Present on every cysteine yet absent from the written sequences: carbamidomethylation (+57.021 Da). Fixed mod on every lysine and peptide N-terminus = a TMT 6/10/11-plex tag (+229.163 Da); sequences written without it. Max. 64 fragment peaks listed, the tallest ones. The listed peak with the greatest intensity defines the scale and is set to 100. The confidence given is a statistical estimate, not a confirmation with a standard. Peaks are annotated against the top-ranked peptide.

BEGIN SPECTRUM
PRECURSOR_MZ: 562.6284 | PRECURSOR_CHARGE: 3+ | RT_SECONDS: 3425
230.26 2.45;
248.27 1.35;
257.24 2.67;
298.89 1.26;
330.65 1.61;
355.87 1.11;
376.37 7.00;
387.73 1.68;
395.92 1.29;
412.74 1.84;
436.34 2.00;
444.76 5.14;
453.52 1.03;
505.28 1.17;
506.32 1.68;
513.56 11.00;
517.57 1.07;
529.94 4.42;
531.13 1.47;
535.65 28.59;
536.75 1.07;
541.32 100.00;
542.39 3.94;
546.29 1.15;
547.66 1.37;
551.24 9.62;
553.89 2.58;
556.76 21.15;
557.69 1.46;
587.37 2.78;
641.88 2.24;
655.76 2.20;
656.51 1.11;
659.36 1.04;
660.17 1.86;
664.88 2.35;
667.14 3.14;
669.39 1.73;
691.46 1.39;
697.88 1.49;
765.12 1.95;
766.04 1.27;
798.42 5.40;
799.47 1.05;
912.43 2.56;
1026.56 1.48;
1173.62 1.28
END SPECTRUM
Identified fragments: 376.37: y1 +K, 257.24: y2 2+ +H, 444.76: y5 2+ +NNM[Oxidation], 798.42: b4, 912.43: b5 +N, 587.37: b7 2+ +NM[Oxidation], 655.76: b8 2+ +H, 513.56: y2 or b6 2+, 556.76: prec-H2O 3+, 799.47: b4 isotope
Putative peptide: YLYENNM[Oxidation]HK
Chance of being right: 99%
Elemental formula: C70[13C]8H118N16[15N]2O21S; Precursor mass error: -0.9 ppm; Matched intensity: 24%; Cleavages seen: 4 of 8; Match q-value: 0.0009; Source protein: Clathrin heavy chain (PAPYR_10260, A0ABQ8U846); Residues: 783-791; Organism: Paratrimastix pyriformis; Measured neutral mass: 1684.863 Da

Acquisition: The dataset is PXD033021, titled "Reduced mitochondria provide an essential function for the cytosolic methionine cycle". The sample under study is from Paratrimastix pyriformis. The sample: material: cells; tmt channels: differential centrifugation subcellular fractions (LOPIT). The peptides result from digestion with trypsin. The instrument in this experiment was Orbitrap Fusion; ions were fragmented by CID. Expect fragment mass errors of up to 0.5 m/z.